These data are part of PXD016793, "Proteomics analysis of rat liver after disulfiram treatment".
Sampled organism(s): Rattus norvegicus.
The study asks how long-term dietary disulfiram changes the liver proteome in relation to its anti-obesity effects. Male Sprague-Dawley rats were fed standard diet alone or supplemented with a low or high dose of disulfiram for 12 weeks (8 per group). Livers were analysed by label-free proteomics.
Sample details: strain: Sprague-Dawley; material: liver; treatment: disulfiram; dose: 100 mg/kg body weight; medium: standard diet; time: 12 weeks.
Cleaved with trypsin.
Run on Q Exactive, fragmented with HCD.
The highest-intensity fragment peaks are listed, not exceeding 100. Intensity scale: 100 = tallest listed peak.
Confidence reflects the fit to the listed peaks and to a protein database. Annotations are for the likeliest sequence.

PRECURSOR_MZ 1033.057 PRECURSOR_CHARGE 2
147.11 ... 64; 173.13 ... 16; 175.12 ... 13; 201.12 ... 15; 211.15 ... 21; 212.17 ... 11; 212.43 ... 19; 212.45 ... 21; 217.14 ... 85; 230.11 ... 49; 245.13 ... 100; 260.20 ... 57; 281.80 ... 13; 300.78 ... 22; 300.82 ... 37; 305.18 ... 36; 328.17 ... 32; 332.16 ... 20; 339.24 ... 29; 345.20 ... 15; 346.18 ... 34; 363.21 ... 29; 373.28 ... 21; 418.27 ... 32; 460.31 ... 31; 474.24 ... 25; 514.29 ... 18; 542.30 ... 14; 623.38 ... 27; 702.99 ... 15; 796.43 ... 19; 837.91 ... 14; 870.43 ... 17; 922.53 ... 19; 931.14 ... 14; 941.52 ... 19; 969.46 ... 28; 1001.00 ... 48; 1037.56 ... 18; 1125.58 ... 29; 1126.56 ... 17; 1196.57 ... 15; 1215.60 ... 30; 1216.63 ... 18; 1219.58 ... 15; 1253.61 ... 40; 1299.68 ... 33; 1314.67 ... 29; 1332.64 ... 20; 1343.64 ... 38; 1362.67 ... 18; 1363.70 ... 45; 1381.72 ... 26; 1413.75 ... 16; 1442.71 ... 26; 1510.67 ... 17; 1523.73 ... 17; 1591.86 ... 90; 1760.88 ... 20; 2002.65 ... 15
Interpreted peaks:
m/z 147.11: y1 +K
m/z 260.20: y2 +I
m/z 373.28: y3 +I
m/z 460.31: y4 +S
m/z 623.38: y5 +Y
m/z 922.53: y8 +AEV
m/z 1037.56: y9 +D
m/z 1253.61: y11 +ES
m/z 1381.72: y12 +K
m/z 1591.86: y14 +PL
m/z 796.43: y14²⁺
m/z 245.13: b2 +ML
m/z 346.18: b3 +T
m/z 474.24: b4 +Q
m/z 941.52: b8
m/z 1343.64: b12
m/z 1442.71: b13 +V
m/z 1363.70: y12-H2O
m/z 328.17: b3-H2O
m/z 1125.58: b10-H2O
m/z 1126.56: b10-NH3
m/z 837.91: b15-H2O²⁺
m/z 217.14: a2
m/z 173.13: int. SI-CO
m/z 201.12: int. SI
m/z 211.15: int. PL
m/z 230.11: int. TQ
m/z 339.24: int. PLK
Assignment: MLTQPLKESDAEVYSIIK (fairly confident, 90%)
Modifications: none
Chemical formula: C92H153N21O30S
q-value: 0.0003
Observed mass: 2064.099 Da
Order not shown by the fragments: M1-L2, P5-L6, A11-E12